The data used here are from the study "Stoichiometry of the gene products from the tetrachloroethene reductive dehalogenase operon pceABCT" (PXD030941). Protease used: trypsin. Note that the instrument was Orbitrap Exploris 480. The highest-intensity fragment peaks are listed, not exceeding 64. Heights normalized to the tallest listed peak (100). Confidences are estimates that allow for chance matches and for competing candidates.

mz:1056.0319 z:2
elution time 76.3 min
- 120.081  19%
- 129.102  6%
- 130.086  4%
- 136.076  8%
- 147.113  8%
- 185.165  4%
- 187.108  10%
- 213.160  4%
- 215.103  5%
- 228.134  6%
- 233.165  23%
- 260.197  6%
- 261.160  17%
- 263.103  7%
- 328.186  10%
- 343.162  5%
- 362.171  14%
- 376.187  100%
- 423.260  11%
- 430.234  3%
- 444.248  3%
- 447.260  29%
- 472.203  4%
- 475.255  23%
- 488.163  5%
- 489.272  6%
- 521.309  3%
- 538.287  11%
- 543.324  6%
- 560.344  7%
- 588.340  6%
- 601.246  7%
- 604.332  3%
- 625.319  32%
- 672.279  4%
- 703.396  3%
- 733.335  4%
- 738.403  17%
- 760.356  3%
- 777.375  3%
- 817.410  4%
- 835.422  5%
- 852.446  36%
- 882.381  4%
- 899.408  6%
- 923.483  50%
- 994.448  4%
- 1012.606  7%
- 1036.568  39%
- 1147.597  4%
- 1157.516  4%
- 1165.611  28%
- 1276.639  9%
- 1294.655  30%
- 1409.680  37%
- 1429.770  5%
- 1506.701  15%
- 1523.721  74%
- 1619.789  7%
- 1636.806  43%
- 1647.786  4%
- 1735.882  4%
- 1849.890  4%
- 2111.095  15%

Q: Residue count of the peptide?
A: 18 residues in total.

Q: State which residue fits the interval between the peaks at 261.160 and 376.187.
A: The match is aspartate (D): gap 115.027, residue mass 115.027.

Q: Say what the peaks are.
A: 120.081 F immonium, 129.102 y1-H2O, 130.086 y1-NH3, 136.076 Y immonium, 147.113 y1, 185.165 int. VL-CO, 187.108 int. DV-CO, 213.160 int. VL, 215.103 int. DV, 228.134 int. LN, 233.165 a2, 260.197 y2, 261.160 b2, 263.103 int. FD, 328.186 int. DVL, 343.162 int. LND, 362.171 int. FDV, 376.187 b3, 423.260 y3, 447.260 a4, 472.203 int. LNDE, 475.255 b4, 488.163 int. NDEE, 538.287 y4, 560.344 a5, 588.340 b5, 625.319 y5, 738.403 y6, 817.410 b7, 835.422 y7-NH3, 852.446 y7, 923.483 y8, 1036.568 y9, 1147.597 y10-H2O, 1165.611 y10, 1276.639 y11-H2O, 1294.655 y11, 1409.680 y12, 1506.701 y13-NH3, 1523.721 y13, 1619.789 y14-NH3, 1636.806 y14, 1735.882 y15

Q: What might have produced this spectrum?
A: LFDVLNDEELANLSDYLK
Estimated confidence: secure

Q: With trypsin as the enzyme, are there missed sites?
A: No site was missed.

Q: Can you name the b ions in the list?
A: b2, b3, b4, b5 and b7.

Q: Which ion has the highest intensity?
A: m/z 376.187 is due to b3, that is, the first 3 residues (LFD), charge 1+.